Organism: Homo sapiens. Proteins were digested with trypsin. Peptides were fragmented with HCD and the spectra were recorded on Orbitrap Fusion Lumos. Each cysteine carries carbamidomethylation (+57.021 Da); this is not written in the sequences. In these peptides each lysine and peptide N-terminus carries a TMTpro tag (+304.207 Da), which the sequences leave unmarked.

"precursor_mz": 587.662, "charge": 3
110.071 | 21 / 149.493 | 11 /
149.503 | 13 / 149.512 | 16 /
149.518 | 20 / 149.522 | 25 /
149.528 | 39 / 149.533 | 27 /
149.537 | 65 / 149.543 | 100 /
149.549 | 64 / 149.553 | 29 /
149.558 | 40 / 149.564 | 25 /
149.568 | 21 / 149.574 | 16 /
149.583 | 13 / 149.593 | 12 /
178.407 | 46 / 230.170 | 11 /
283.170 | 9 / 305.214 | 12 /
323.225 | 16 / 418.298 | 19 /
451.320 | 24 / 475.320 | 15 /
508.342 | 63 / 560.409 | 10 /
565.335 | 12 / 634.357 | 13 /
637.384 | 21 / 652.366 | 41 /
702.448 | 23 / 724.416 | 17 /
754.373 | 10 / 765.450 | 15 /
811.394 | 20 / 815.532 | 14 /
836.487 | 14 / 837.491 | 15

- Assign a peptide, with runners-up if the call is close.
  LM(+15.99)SLANSSEGK [almost certain, 99%]

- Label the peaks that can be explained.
  508.342: y2, 652.366: b3, 451.320: y1, 637.384: y3, 418.298: b1, 724.416: y4, 765.450: b4, 836.487: b5, 634.357: b3-H2O, 565.335: b2, 305.214: intact tag

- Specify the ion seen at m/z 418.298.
  The signal at m/z 418.298 corresponds to b1, namely the first residue (L), charge 1+.

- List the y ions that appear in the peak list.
  y1, y2, y3 and y4.